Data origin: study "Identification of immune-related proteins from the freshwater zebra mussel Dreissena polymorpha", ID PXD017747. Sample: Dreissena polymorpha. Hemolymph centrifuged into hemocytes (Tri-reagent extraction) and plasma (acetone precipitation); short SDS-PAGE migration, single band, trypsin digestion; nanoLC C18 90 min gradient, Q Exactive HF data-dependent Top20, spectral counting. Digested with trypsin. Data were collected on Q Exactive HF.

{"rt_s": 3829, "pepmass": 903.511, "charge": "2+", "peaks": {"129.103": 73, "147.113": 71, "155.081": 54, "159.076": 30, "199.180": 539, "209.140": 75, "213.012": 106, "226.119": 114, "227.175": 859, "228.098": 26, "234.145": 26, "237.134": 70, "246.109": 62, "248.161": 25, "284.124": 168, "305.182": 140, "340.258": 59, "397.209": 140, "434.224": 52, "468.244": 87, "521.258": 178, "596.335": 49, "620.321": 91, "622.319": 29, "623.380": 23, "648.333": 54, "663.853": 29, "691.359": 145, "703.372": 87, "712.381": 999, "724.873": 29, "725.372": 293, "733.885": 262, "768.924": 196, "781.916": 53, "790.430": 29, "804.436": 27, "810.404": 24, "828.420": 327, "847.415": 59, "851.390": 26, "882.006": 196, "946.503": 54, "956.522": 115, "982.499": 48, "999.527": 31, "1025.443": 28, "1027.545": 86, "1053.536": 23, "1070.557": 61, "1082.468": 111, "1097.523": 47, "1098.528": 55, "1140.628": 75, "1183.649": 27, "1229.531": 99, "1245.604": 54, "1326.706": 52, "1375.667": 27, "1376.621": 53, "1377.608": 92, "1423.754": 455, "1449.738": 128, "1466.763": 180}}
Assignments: 147.113 is y1 +K | 248.161 is y2 +T | 305.182 is y3 +G | 434.224 is y4 +E | 521.258 is y5 +S | 620.321 is y6 +V | 691.359 is y7 +A | 828.420 is y8 +H | 999.527 is y9 +K[+43.0058] | 1070.557 is y10 +A | 1183.649 is y11 +L | 1466.763 is y14 +PGE | 733.885 is y14++ | 790.430 is y15++ +L | 227.175 is b2 +LL | 340.258 is b3 +L | 623.380 is b6 +PGE | 129.103 is y1-H2O | 810.404 is y8-H2O | 982.499 is y9-NH3 | 1053.536 is y10-NH3 | 648.333 is y12-NH3++ | 1449.738 is y14-NH3 | 724.873 is y14-H2O++ | 725.372 is y14-NH3++ | 781.916 is y15-NH3++ | 199.180 is a2 | 155.081 is int(PG) | 159.076 is int(GT) | 284.124 is int(PGE) | 397.209 is int(LPGE) | 468.244 is int(PGELA)
Peptide: LLLPGELAK[+43.0058]HAVSEGTK (high, 85%)
Modified residues: carbamylation on K9; Matched intensity: 55%; Bonds covered: 13 of 16; Residues the ladder does not order: P4-E6